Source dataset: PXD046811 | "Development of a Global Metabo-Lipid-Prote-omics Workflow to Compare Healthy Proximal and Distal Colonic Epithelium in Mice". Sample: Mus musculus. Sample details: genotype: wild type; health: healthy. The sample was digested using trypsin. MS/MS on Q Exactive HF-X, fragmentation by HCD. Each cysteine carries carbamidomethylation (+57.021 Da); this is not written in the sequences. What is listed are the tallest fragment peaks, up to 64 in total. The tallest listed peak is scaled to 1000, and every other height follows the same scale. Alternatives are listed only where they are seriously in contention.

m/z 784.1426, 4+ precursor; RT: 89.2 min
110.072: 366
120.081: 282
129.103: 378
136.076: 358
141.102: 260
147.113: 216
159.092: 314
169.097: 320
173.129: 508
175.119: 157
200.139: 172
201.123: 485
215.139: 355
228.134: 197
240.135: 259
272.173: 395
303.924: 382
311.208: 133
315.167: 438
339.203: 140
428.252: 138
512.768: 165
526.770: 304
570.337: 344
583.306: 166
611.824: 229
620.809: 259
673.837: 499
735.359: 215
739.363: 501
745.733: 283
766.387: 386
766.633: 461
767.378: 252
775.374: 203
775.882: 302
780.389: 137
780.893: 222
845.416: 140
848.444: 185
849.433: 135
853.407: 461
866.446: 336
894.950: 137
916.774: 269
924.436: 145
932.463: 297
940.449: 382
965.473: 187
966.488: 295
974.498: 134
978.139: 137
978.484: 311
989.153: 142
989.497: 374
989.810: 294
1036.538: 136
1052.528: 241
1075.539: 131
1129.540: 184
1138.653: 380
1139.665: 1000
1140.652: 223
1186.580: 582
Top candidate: APAVGQFWHVTDLHLDPTYHITDDRTK
Chance of being right: 90%
Error: -0.1 ppm
Intensity explained: 33%
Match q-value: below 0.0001
Source protein: Cyclic GMP-AMP phosphodiesterase SMPDL3A (Smpdl3a, P70158)
Residues: 31-57
Precursor neutral mass: 3132.541 Da
Stretches of unproven order: G5-H14, L15-D16, P17-H20, T22-T26
Labelled peaks:
y11^2+ 673.837
y26^4+ iso1 766.633
y26^4+ 766.387
y1-H2O 129.103
immonium H 110.072
immonium Y 136.076
b2 169.097
immonium W 159.092
y23^3+ 932.463
immonium F 120.081
a2 141.102
b3 240.135
b14^2+ iso1 780.893
y1 147.113
y6 735.359
int(AVG) 228.134
y24^3+ 965.473
y7 848.444
y25^3+ 989.153
b4 339.203
b14^2+ 780.389
a4 311.208
b10-H2O 1075.539